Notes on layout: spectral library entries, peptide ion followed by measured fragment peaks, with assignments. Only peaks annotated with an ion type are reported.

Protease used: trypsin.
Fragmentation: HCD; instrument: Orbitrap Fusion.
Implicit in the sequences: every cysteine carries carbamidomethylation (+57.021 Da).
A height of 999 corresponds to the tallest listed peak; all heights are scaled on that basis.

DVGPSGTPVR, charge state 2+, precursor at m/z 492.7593
(127.087,211) = internal GP-CO
(155.082,158) = internal GP
(175.119,125) = y1
(185.092,45) = internal PS
(187.108,999) = a2
(215.103,233) = b2
(242.113,86) = internal GPS
(254.150,46) = internal VGP
(272.124,61) = b3
(299.669,257) = y6-H2O++
(348.196,86) = y7-H2O++
(354.212,47) = y3-NH3
(357.200,505) = y7++
(371.240,264) = y3
(376.706,202) = y8-H2O++
(385.711,166) = y8++
(472.287,79) = y4
(529.309,308) = y5
(598.330,94) = y6-H2O
(616.341,613) = y6
(713.392,276) = y7
(770.415,842) = y8
ID confidence: 0.99

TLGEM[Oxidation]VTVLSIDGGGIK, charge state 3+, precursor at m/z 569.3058
(129.102,188) = y1-H2O
(147.113,137) = y1
(171.113,67) = internal LG
(173.128,260) = internal VT-CO
(185.165,128) = internal VL-CO
(187.144,594) = a2
(201.123,124) = internal VT
(213.160,81) = internal VL
(215.139,269) = b2
(334.106,164) = internal GEM[Oxidation]
(431.261,249) = y5
(546.288,999) = y6
(629.297,77) = b6-H2O
(647.306,139) = b6
(659.371,345) = y7
(730.344,188) = b7-H2O
(746.404,766) = y8
(748.352,84) = b7
(829.408,128) = b8-H2O
(847.423,167) = b8
(859.488,313) = y9
ID confidence: 0.99